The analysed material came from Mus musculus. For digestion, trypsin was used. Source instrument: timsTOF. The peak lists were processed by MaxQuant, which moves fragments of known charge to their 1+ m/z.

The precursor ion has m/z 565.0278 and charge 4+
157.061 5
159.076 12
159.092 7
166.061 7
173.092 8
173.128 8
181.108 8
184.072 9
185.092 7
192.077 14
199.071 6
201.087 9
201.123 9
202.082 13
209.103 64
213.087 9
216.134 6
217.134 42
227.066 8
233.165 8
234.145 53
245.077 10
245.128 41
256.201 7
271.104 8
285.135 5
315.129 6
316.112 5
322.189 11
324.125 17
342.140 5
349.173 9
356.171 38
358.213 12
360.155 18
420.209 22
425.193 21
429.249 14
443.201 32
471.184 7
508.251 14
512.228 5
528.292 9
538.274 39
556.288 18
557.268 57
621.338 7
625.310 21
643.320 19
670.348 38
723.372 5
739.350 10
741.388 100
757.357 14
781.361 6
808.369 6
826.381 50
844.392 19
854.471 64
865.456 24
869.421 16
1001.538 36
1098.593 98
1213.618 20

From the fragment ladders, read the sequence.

With a charge of 4+, the precursor at m/z 565.0278 amounts to 2256.082 Da as a neutral molecule.

y ladder from the C-terminus, baseline water + proton = 19.018:
y2 234.145: +215.127 = a mass that would fit K + S
y3 349.173: +115.028 = D
y4 420.209: +71.036 = A
y5 557.268: +137.059 = H
y6 670.348: +113.080 = L/I
y7 741.388: +71.040 = A
y8 854.471: +113.083 = L/I
y9 1001.538: +147.067 = F
y10 1098.593: +97.055 = P
y11 1213.618: +115.025 = D
Gap from the last y ion to MH+: 1043.47 = a stretch that the mass alone does not identify

b ladder from the N-terminus, baseline proton = 1.007:
b2 209.103: +208.096 = a mass that would fit A + H
b3 356.171: +147.068 = F
b4 443.201: +87.030 = S
b5 556.288: +113.087 = L/I
b6 643.320: +87.032 = S
b7 757.357: +114.037 = N
b8 844.392: +87.035 = S

Joining the ladders at b 844.392 and y 1213.618: 200.09 = a mass that would fit A + E

That gives [208.096 Da]FSLSNS[200.09 Da]DPFLALHAD[215.127 Da]; these steps do not settle the rest. Leu and Ile weigh the same, so both are written L.

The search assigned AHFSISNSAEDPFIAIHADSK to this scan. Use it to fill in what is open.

AH weighs 208.096, for the gap of 208.096.
AE weighs 200.080, for the gap of 200.09.
SK weighs 215.127, for the gap of 215.127.
Whole peptide: calculated 2256.081 Da, measured 2256.082.

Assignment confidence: high, 99%
Peaks accounted for: int SA at 159.076, int AE-CO at 173.092, int SI-CO at 173.128, a2 at 181.108, int SN-H2O at 184.072, int DP-CO at 185.092, int AE at 201.087, int SI at 201.123, int SN at 202.082, b2 at 209.103, int DP at 213.087, y2-H2O at 216.134, int PF-CO at 217.134, int ED-H2O at 227.066, y2 at 234.145, int ED at 245.077, int PF at 245.128, int HF at 285.135, int AED at 316.112, int AIH at 322.189, y3 at 349.173, b3 at 356.171, int PFI at 358.213, int DPF at 360.155, y4 at 420.209, b4-H2O at 425.193, int PFIA at 429.249, b4 at 443.201, a5 at 528.292, b5-H2O at 538.274, b5 at 556.288, y5 at 557.268, b6-H2O at 625.310, b6 at 643.320, y6 at 670.348, y7-H2O at 723.372, b7-H2O at 739.350, y7 at 741.388, b7 at 757.357, b8-H2O at 826.381, b8 at 844.392, y8 at 854.471, y9 at 1001.538, y10 at 1098.593, y11 at 1213.618